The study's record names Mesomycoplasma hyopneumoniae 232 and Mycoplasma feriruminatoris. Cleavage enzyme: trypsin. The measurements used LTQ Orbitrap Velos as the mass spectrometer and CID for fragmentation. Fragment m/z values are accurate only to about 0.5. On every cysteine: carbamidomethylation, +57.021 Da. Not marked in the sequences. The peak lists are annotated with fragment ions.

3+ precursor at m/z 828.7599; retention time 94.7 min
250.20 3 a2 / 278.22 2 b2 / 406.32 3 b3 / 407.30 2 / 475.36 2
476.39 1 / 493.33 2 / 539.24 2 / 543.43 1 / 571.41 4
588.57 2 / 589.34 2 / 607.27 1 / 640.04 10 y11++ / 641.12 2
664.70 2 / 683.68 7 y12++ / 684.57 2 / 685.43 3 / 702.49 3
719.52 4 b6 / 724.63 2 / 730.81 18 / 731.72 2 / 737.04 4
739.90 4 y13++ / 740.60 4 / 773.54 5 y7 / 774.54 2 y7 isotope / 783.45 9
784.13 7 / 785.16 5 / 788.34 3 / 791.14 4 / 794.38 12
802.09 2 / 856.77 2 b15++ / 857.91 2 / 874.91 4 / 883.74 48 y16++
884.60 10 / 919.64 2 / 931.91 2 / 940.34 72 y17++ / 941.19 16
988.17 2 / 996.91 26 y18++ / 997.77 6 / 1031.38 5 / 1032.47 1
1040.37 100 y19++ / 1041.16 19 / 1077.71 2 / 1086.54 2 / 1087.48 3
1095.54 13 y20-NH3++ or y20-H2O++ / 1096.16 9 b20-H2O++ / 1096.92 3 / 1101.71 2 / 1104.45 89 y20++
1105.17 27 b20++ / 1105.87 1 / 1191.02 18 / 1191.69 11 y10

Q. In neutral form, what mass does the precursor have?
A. It comes to 2483.258 Da, via (m/z − 1.00728) × 3.

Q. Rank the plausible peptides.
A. NYQSLLEASLSSDRFPVTSLEK - 0.99